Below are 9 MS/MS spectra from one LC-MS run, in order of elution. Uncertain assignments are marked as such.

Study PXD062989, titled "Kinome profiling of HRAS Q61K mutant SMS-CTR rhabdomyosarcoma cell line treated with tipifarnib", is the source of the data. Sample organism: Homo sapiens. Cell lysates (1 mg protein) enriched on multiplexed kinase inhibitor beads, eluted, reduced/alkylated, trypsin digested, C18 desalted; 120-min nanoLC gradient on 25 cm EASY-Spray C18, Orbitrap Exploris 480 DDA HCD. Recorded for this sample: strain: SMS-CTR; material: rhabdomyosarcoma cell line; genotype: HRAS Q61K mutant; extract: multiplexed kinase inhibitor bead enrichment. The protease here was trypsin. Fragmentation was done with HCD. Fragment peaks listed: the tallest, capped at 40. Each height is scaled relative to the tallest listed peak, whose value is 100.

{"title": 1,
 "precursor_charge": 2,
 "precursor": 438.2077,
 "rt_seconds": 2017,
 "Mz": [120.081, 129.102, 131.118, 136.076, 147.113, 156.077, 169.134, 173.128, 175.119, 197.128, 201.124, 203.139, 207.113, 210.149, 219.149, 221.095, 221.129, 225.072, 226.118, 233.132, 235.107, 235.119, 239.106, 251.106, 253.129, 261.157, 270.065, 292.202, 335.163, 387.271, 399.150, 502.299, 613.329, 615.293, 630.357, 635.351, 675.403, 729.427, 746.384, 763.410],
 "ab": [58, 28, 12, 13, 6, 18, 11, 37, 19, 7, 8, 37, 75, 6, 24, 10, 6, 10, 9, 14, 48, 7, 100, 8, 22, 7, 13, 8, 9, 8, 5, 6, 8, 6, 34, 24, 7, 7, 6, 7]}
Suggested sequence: M[+15.9949]LTFNPH (tentative)
Measured neutral mass: 874.401 Da
Fragment ions: 120.081 (imm. F), 156.077 (y1+), 197.128 (b2-CH4SO+), 233.132 (a2+), 235.119 (y2-H2O+), 253.129 (y2+), 615.293 (y5+)

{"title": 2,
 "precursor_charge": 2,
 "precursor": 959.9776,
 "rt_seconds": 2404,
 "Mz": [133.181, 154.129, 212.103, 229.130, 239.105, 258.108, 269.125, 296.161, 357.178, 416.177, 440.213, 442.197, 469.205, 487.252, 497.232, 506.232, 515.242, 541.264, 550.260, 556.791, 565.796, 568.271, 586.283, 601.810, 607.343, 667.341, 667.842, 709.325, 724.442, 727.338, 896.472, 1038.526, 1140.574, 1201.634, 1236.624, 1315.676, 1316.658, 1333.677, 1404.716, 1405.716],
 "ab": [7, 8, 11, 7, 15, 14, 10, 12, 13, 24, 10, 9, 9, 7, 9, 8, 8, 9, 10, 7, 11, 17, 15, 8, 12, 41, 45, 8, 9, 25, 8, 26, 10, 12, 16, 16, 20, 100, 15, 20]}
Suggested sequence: GTQEVAPPTPLTPTSHTAN (good)
Molecular formula: C82H131N23O30 | Precursor error: -1.3 ppm | Measured neutral mass: 1917.941 Da | Specificity: one end was not made by the enzyme | Order taken from the database: G1-E4, P8-T9, P10-T12, P13-N19
Fragment ions: 258.108 (int QE), 269.125 (b3-H2O+), 296.161 (int PPT), 357.178 (int QEV), 416.177 (b4+), 487.252 (a5+), 497.232 (b5-H2O+), 515.242 (b5+), 568.271 (b6-H2O+), 586.283 (b6+), 607.343 (int PPTPLT), 667.341 (y13++), 667.842 (y13++ isotope), 709.325 (y7-H2O+), 727.338 (y7+), 1038.526 (y10+), 1236.624 (y12+), 1315.676 (y13-H2O+), 1316.658 (y13-NH3+), 1333.677 (y13+), 1404.716 (y14+), 1405.716 (y14+ isotope)

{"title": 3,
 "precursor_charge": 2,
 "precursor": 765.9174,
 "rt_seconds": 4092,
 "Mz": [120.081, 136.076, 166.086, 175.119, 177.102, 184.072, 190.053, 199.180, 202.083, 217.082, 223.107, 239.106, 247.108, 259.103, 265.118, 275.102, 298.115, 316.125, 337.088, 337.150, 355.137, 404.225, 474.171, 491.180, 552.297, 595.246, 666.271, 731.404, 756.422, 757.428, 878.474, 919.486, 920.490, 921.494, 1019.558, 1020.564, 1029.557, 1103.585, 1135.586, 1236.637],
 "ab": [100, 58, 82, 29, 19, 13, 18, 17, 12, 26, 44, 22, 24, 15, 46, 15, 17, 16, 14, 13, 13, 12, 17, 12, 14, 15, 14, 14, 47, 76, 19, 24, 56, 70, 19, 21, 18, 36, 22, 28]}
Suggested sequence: LLSNPQFIVDGATR (good)
Molecular formula: C68H111N19O21 | Precursor error: +0.0 ppm | Measured neutral mass: 1529.820 Da | Specificity: one end was not made by the enzyme | Order taken from the database: L1-N4, P5-Q6, I8-D10, G11-T13
Fragment ions: 120.081 (imm. F), 175.119 (y1+), 199.180 (a2+), 404.225 (y4+), 552.297 (y10++), 731.404 (y7+), 878.474 (y8+), 1103.585 (y10+)

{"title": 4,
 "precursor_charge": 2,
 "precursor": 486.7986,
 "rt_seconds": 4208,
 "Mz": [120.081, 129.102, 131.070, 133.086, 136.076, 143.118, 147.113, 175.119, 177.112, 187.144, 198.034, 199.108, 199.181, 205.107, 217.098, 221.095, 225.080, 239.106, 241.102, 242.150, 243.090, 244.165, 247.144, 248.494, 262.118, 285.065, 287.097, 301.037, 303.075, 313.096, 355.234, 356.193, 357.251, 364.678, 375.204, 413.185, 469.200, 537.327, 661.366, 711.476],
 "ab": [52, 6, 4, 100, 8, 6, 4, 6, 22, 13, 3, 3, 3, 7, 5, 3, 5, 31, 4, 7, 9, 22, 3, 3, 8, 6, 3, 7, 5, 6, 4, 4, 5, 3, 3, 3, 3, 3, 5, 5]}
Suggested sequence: FNLQILPK (fair)
Measured neutral mass: 971.583 Da
Fragment ions: 120.081 (imm. F), 129.102 (y1-H2O+), 147.113 (y1+), 244.165 (y2+), 262.118 (b2+), 355.234 (int LQI), 356.193 (int NLQ), 357.251 (y3+), 375.204 (b3+), 711.476 (y6+)

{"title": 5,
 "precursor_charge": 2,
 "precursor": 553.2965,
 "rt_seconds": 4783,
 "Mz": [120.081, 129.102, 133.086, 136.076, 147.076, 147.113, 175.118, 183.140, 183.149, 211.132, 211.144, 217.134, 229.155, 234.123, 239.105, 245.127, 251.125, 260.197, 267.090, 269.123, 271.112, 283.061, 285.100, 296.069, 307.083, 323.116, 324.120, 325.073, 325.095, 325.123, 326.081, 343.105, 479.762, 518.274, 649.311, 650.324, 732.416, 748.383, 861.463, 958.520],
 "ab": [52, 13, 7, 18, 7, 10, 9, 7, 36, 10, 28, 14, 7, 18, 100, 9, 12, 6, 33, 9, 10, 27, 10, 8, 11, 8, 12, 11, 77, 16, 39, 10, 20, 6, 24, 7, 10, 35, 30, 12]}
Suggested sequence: FPLVMQGWK (firm)
Molecular formula: C54H80N12O11S | Precursor error: -0.5 ppm | Measured neutral mass: 1104.578 Da | Specificity: one end was not made by the enzyme | Order taken from the database: Q6-W8
Fragment ions: 120.081 (imm. F), 129.102 (y1-H2O+), 147.113 (y1+), 217.134 (a2+), 245.127 (b2+), 251.125 (y4-NH3++), 479.762 (y8++), 518.274 (y4+), 649.311 (y5+), 748.383 (y6+), 861.463 (y7+), 958.520 (y8+)

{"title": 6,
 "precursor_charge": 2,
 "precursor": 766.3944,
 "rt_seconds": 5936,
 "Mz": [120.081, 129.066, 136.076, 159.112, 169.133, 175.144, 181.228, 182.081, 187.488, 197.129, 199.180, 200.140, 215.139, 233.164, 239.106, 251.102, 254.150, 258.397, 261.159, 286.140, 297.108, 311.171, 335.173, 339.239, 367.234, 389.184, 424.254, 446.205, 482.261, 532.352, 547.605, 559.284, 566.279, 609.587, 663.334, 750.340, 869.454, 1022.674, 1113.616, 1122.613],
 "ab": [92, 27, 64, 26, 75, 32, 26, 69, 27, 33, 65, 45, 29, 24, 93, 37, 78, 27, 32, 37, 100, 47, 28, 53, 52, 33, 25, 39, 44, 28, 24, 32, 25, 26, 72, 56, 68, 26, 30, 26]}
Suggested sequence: IGPYQPNVPVGIDY (good)
Molecular formula: C72H106N16O21 | Precursor error: +1.6 ppm | Measured neutral mass: 1530.774 Da | Specificity: one end was not made by the enzyme | Order taken from the database: I1-Q5, P6-V8, V10-G11
Fragment ions: 136.076 (imm. Y), 182.081 (y1+), 254.150 (int PVG), 286.140 (int GID), 297.108 (y2+), 311.171 (int PNV), 367.234 (int PVGI), 389.184 (int PYQ), 446.205 (int GPYQ), 482.261 (int PVGID), 559.284 (b5+), 566.279 (y5+), 663.334 (y6+), 869.454 (b8+), 1122.613 (b11+)

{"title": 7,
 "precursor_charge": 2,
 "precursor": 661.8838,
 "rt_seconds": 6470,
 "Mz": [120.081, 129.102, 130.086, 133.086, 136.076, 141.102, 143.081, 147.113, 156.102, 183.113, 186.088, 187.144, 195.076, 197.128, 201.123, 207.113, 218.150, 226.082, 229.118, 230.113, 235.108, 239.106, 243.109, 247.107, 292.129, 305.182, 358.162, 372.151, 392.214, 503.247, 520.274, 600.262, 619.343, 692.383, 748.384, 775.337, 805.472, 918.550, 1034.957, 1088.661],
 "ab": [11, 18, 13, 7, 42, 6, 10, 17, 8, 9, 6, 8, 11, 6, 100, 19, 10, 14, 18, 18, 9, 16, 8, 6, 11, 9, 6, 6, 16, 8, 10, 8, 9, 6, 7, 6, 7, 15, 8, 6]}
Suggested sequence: SFGILLTELTTK (firm)
Molecular formula: C61H103N13O19 | Precursor error: +2.8 ppm | Measured neutral mass: 1321.753 Da | Specificity: one end was not made by the enzyme | Order taken from the database: S1-F2, T7-T11
Fragment ions: 120.081 (imm. F), 129.102 (y1-H2O+), 130.086 (y1-NH3+), 147.113 (y1+), 207.113 (a2+), 235.108 (b2+), 292.129 (b3+), 692.383 (y6+), 805.472 (y7+), 918.550 (y8+), 1088.661 (y10+)

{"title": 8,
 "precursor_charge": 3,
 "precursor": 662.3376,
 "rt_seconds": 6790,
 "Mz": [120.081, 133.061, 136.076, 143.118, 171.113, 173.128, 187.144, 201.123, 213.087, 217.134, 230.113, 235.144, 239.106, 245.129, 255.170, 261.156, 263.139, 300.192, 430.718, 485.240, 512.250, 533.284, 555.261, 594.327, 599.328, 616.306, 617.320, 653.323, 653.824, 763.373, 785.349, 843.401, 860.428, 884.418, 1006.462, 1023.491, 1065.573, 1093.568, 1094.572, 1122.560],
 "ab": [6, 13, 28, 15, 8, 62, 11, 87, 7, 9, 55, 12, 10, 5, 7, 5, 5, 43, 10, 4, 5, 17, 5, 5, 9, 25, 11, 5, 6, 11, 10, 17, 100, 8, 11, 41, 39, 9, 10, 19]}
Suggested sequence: AVVSEEPIYIVTEYMNK (fair)
Measured neutral mass: 1983.991 Da
Fragment ions: 136.076 (imm. Y), 143.118 (a2+), 171.113 (b2+), 261.156 (y2+), 555.261 (y4+), 785.349 (y6+), 884.418 (y7+)

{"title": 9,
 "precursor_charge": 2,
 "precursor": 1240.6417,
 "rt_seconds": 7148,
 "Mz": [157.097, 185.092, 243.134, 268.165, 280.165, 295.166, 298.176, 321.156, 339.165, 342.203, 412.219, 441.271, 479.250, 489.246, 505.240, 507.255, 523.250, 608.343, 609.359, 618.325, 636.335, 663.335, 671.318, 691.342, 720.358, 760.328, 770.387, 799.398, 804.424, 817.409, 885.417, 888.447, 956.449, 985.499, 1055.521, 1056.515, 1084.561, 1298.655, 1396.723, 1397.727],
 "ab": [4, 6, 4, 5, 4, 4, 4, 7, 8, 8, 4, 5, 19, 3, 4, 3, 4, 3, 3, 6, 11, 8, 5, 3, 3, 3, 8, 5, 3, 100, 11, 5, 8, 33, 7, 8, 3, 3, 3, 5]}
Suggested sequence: ELVVPVAGSC[+57.0215]VVDAVPAPGPSPSLY (good)
Molecular formula: C112H178N26O35S | Precursor error: +0.8 ppm | Measured neutral mass: 2479.269 Da | Specificity: one end was not made by the enzyme | Order taken from the database: E1-L2, P5-A14, P20-S21, P22-S23, L24-Y25
Fragment ions: 157.097 (int PS-CO), 185.092 (int PS), 243.134 (b2+), 268.165 (int PVA), 280.165 (int PSL-H2O), 295.166 (y2+), 298.176 (int PSL), 339.165 (int PGPS), 342.203 (b3+), 412.219 (int PVAGS), 441.271 (b4+), 479.250 (y4+), 507.255 (int PAPGPS), 523.250 (int PGPSPS), 663.335 (y6+), 720.358 (y7+), 799.398 (y8-H2O+), 817.409 (y8+), 888.447 (y9+), 985.499 (y10+), 1084.561 (y11+), 1396.723 (b14+), 1397.727 (b14+ isotope)